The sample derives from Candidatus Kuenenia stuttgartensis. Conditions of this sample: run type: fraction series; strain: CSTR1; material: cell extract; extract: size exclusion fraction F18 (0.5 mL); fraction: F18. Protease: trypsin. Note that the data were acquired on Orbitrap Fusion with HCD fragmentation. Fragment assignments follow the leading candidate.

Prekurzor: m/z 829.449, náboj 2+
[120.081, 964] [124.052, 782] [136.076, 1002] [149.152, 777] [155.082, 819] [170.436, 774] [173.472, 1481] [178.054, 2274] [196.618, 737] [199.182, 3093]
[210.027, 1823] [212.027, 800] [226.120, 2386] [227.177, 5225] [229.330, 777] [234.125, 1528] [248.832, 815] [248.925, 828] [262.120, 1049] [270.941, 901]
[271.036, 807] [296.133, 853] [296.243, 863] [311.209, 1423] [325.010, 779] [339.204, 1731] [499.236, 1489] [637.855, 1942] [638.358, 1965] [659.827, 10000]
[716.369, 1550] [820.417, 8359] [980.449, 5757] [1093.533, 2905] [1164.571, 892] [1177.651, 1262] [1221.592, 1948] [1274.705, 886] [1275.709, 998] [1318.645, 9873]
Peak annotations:
* 820.42 = y6
* 980.45 = y7 +C[Carbamidomethyl]
* 1093.53 = y8 +L
* 1164.57 = y9 +A
* 1221.59 = y10 +G
* 1318.65 = y11 +P
* 659.83 = y11²⁺
* 716.37 = y12²⁺ +L
* 227.18 = b2 +IL
* 199.18 = a2
* 155.08 = internal PG
* 226.12 = internal PGA
* 339.20 = internal LPGA
* 499.24 = internal PLC[Carbamidomethyl]Q
* 120.08 = F immonium
Call: ILLPGALC[Carbamidomethyl]PLC[Carbamidomethyl]QFR
Estimated probability: 99%
Formula: C75H124N20O18S2
Share of listed intensity explained: 67%
Backbone bonds with an ion: 7 of 13
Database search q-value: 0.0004
Precursor neutral mass: 1656.883 Da
Order not shown by the fragments: P9-R14